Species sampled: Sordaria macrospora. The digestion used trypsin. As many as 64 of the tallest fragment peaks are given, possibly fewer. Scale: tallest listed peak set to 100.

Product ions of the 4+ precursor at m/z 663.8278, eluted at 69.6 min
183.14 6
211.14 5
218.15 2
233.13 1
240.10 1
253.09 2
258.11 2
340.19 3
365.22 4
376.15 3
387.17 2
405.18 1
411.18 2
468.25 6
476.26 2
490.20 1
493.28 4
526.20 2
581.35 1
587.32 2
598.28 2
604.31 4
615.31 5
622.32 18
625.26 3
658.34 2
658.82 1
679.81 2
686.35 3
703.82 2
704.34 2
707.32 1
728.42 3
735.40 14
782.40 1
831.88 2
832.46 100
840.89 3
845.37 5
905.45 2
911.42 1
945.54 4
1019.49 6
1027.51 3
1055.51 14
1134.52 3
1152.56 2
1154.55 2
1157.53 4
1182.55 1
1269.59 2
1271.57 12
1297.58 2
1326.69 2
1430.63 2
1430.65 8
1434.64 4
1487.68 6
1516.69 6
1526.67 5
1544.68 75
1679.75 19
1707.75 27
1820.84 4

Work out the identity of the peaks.
218.15 (y2+), 365.22 (y3+), 493.28 (y4+), 622.32 (y5+), 735.40 (y6+), 832.46 (y7+), 945.54 (y8+), 411.18 (b3+), 526.20 (b4+), 845.37 (b6+), 1055.51 (b8+), 1152.56 (b9+), 1430.65 (b11+), 1487.68 (b12+), 1544.68 (b13+), 1707.75 (b14+), 1820.84 (b15+), 604.31 (y5-H2O+), 1526.67 (b13-H2O+), 1027.51 (a8+), 211.14 (internal-PL), 240.10 (internal-EQ-H2O), 253.09 (internal-HD), 258.11 (internal-EQ), 340.19 (internal-PIE), 376.15 (internal-PYD), 387.17 (internal-EQF-H2O), 405.18 (internal-EQF), 468.25 (internal-PIEQ), 490.20 (internal-PYDGG), 615.31 (internal-PIEQF), 686.35 (internal-PIEQFA)

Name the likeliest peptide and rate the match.
* WSHDYRPLPYDGGYLPIEQFAK, secure